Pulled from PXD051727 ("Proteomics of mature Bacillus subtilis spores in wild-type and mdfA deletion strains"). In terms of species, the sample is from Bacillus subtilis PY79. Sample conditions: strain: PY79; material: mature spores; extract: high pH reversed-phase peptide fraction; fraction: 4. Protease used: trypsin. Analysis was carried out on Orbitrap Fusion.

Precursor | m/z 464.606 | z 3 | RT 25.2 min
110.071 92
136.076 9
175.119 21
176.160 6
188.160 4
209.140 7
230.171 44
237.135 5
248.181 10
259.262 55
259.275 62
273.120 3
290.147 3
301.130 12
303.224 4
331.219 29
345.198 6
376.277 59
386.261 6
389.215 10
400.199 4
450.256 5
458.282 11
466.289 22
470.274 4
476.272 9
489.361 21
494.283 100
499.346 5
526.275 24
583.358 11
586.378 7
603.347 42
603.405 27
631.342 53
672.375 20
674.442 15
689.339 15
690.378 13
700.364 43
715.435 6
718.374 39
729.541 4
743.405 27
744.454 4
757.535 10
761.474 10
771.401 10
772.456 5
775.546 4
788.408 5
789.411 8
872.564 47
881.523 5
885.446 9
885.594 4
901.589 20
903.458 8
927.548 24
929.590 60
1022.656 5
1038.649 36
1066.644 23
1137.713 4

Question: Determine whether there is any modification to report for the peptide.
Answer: Yes, this peptide has a TMT 6/10/11-plex tag on the N-terminus and a TMT 6/10/11-plex tag on K8.

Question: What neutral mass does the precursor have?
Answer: First m/z − 1.00728, then × 3: 1390.796 Da.

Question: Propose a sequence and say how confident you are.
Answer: (tmt)-TYHSANIK(tmt)
Estimated probability: 99%

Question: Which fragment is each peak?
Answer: [(110.071, "imm. H"), (136.076, "imm. Y"), (230.171, "tag ion"), (273.120, "int(SAN)"), (301.130, "int(YH)"), (303.224, "a1"), (331.219, "b1"), (376.277, "y1"), (466.289, "a2"), (476.272, "b2-H2O"), (489.361, "y2"), (494.283, "b2"), (586.378, "y3-NH3"), (603.347, "a3"), (603.405, "y3"), (631.342, "b3"), (674.442, "y4"), (690.378, "a4"), (700.364, "b4-H2O"), (718.374, "b4"), (744.454, "y5-NH3"), (761.474, "y5"), (771.401, "b5-H2O"), (789.411, "b5"), (885.446, "b6-H2O"), (903.458, "b6")]

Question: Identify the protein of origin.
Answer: Acetoin utilization protein AcuA (acuA, P39065), residues 6 to 13.

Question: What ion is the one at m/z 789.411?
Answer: mz=789.411; ion=b5; description=the first 5 residues (TYHSA), charge 1+

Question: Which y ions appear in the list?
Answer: y1, y2, y3, y4 and y5.

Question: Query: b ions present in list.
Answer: b1, b2, b3, b4, b5 and b6.